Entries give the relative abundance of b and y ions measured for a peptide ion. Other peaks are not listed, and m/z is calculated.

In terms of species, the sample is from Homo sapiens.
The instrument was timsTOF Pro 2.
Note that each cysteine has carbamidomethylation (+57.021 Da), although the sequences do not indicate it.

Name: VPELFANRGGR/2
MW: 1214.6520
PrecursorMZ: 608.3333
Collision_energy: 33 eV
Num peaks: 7
289.1619 324 y3
326.1711 270 b3
559.3059 999 y5
630.3430 135 y6
777.4114 526 y7
927.5047 135 b8
1019.5381 149 y9

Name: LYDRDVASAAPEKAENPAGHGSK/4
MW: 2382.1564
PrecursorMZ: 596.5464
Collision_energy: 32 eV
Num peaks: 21
428.2252 372 y4
485.2467 500 y5
496.2458 920 b9^2
531.7643 255 b10^2
548.2807 323 y11^2
556.2838 470 y6
580.2908 823 b11^2
653.3365 999 y7
661.3284 323 y13^2
663.3097 401 b5
696.8469 392 y14^2
762.3781 372 b6
767.3795 118 y8
775.8815 431 y16^2
833.4152 108 b7
896.4221 196 y9
920.4472 98 b8
967.4592 382 y10
991.4843 215 b9
1062.5215 225 b10
1321.6495 480 y13

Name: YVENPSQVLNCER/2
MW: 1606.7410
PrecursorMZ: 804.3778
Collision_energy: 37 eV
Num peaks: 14
175.1190 938 y1
392.1816 384 b3
464.1922 891 y3
506.2245 615 b4
578.2351 938 y4
690.3093 169 b6
691.3192 369 y5
790.3876 999 y6
918.4462 184 y7
1005.4782 707 y8
1102.5310 522 y9
1216.5739 323 y10
1345.6165 522 y11
1433.6366 154 b12